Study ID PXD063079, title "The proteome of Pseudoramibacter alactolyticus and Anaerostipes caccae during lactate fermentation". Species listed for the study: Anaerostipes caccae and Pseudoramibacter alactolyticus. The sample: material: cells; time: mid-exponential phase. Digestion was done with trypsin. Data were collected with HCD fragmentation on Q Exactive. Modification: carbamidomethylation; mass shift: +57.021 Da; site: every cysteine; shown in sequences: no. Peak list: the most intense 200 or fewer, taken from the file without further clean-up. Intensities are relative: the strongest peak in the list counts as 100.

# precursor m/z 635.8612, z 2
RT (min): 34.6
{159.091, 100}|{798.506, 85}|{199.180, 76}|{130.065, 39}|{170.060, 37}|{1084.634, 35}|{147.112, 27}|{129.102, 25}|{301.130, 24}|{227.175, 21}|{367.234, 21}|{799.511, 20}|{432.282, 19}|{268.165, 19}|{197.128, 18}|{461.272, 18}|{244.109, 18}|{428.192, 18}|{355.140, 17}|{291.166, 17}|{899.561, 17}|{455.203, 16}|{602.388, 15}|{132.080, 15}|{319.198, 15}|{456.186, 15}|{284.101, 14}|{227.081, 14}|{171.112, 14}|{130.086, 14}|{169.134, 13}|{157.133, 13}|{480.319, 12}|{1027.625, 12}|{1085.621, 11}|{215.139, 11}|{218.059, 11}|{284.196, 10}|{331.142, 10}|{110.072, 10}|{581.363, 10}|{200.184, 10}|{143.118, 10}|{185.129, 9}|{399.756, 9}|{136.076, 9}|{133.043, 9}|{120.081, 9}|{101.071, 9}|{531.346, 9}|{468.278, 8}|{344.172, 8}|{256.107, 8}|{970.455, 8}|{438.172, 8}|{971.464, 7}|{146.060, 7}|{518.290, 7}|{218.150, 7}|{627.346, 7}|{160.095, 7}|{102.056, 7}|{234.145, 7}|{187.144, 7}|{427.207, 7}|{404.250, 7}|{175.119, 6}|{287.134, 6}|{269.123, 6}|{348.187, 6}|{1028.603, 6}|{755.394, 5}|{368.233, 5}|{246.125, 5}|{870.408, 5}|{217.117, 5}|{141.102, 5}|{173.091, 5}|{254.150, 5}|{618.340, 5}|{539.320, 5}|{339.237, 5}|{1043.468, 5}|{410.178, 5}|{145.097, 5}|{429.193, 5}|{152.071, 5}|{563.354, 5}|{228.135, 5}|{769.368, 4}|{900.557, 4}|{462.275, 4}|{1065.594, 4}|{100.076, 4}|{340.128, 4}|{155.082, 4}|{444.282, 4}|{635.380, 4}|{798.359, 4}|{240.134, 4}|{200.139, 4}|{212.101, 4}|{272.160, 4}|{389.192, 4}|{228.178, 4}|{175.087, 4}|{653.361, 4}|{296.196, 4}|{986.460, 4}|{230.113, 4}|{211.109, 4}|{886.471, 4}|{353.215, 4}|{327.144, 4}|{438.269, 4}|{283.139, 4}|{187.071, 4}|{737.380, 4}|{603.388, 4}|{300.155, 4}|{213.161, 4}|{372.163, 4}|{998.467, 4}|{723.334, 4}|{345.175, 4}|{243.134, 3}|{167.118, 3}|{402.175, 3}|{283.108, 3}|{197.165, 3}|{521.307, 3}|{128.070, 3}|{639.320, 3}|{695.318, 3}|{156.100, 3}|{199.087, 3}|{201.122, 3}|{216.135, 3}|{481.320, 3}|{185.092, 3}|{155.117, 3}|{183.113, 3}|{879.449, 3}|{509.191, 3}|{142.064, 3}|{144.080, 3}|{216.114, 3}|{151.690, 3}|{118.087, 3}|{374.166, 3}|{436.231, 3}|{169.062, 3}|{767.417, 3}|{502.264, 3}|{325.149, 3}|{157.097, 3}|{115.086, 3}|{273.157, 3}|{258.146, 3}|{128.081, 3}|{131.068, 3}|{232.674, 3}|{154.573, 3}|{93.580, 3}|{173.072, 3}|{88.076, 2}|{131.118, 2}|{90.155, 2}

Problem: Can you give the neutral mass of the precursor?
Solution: The value is 1269.708 Da, the product of (m/z − 1.00728) and 2.

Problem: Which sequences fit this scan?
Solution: WGGATPVAVITAK (99%)

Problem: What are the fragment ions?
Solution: [(129.102, "y1-H2O"), (130.086, "y1-NH3"), (147.112, "y1"), (159.091, "imm W"), (160.095, "imm W isotope"), (200.139, "y2-H2O"), (201.122, "y2-NH3"), (212.101, "internal GAT-H2O"), (216.114, "a2"), (218.150, "y2"), (230.113, "internal GAT"), (244.109, "b2"), (268.165, "internal PVA"), (284.196, "internal AVI"), (287.134, "internal GGAT"), (301.130, "b3"), (319.198, "y3"), (344.172, "a4"), (345.175, "a4 isotope"), (367.234, "internal PVAV"), (372.163, "b4"), (399.756, "y8^2+"), (432.282, "y4"), (455.203, "b5-H2O"), (480.319, "internal PVAVI"), (481.320, "internal PVAVI isotope"), (531.346, "y5"), (581.363, "internal PVAVIT"), (602.388, "y6"), (603.388, "y6 isotope"), (627.346, "prec-NH3^2+"), (798.506, "y8"), (799.511, "y8 isotope"), (899.561, "y9"), (900.557, "y9 isotope"), (1027.625, "y11"), (1084.634, "y12")]